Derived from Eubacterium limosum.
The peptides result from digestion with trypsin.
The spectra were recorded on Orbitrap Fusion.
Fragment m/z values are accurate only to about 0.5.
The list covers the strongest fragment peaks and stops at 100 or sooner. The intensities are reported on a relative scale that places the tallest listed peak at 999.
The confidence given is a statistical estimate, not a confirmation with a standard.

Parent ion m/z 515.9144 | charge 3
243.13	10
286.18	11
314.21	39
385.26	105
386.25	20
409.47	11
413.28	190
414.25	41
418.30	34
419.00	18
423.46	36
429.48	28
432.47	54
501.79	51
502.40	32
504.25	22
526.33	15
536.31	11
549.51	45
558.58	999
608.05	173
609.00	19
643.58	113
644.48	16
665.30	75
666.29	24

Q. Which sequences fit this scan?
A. EMAVLHSIEEMEK
Reliability: 0.99

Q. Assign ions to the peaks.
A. 314.21: b3-H2O | 413.28: b4-H2O | 414.25: b4-H2O M+1 | 501.79: y8(2+) | 558.58: y9(2+) | 608.05: y10(2+) | 643.58: y11(2+) | 665.30: y5 | 666.29: y5 M+1